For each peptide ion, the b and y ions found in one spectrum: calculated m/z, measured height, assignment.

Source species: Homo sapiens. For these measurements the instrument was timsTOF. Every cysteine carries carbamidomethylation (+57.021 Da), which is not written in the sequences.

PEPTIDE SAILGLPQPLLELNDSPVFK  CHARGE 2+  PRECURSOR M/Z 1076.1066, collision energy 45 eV
```
peak 385.245 430 b_4
peak 442.266 361 b_5
peak 490.302 354 y_4
peak 555.350 999 b_6
peak 577.334 548 y_5
peak 652.403 631 b_7
peak 692.361 215 y_6
peak 780.461 361 b_8
peak 806.404 479 y_7
peak 919.488 389 y_8
peak 990.598 229 b_10
peak 1048.531 375 y_9
peak 1103.682 389 b_11
peak 1232.725 278 b_12
peak 1371.752 465 y_12
peak 1459.852 187 b_14
peak 1574.879 381 b_15
peak 1596.863 180 y_14
```

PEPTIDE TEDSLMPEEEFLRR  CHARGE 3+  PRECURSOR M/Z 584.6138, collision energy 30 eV
```
peak 231.098 187 b_2
peak 346.124 695 b_3
peak 425.233 550 y_6(2+)
peak 433.157 406 b_4
peak 489.754 180 y_7(2+)
peak 538.280 777 y_8(2+)
peak 546.241 300 b_5
peak 603.800 589 y_9(2+)
peak 660.342 441 y_10(2+)
peak 677.281 386 b_6
peak 703.858 449 y_11(2+)
peak 720.415 203 y_5
peak 761.372 999 y_12(2+)
peak 825.893 488 y_13(2+)
peak 849.458 472 y_6
peak 978.500 226 y_7
peak 1075.553 308 y_8
```

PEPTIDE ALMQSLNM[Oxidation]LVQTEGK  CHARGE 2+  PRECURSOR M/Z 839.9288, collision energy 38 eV
```
peak 204.134 925 y_2
peak 434.225 446 y_4
peak 531.260 682 b_5
peak 562.283 621 y_5
peak 644.344 999 b_6
peak 661.352 844 y_6
peak 774.436 338 y_7
peak 905.422 371 b_8
peak 1018.506 540 b_9
peak 1035.514 391 y_9
peak 1117.574 432 b_10
peak 1235.630 688 y_11
peak 1245.633 263 b_11
peak 1346.681 351 b_12
```

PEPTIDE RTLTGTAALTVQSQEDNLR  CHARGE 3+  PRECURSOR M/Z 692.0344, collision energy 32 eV
```
peak 288.203 310 y_2
peak 351.201 393 b_7(2+)
peak 386.719 435 b_8(2+)
peak 402.246 471 y_3
peak 431.207 445 y_7(2+)
peak 443.261 807 b_9(2+)
peak 472.288 223 b_4
peak 493.785 528 b_10(2+)
peak 495.236 626 y_8(2+)
peak 517.273 321 y_4
peak 544.770 217 y_9(2+)
peak 595.294 352 y_10(2+)
peak 607.349 606 b_12(2+)
peak 630.357 777 b_6
peak 646.315 466 y_5
peak 650.865 518 b_13(2+)
peak 651.836 518 y_11(2+)
peak 701.394 606 b_7
peak 772.431 461 b_8
peak 774.374 528 y_6
peak 861.406 761 y_7
peak 885.515 626 b_9
peak 986.563 606 b_10
peak 989.465 336 y_8
peak 1085.631 243 b_11
peak 1088.533 999 y_9
peak 1189.581 487 y_10
peak 1213.690 248 b_12
```

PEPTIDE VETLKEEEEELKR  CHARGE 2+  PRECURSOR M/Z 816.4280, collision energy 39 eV
```
peak 330.166 478 b_3
peak 416.298 223 y_3
peak 443.250 298 b_4
peak 571.345 739 b_5
peak 674.383 574 y_5
peak 700.388 542 b_6
peak 803.426 999 y_6
peak 829.430 335 b_7
peak 932.468 197 y_7
peak 1061.511 207 y_8
peak 1189.606 234 y_9
```

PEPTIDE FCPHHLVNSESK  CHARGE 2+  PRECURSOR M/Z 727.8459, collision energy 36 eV
```
peak 234.145 918 y_2
peak 308.106 622 b_2
peak 542.218 275 b_4
peak 564.262 999 y_5
peak 663.331 662 y_6
peak 679.277 938 b_5
peak 776.415 897 y_7
peak 792.361 724 b_6
peak 891.429 459 b_7
peak 913.474 265 y_8
peak 1050.533 714 y_9
peak 1147.585 377 y_10
peak 1221.547 724 b_10
```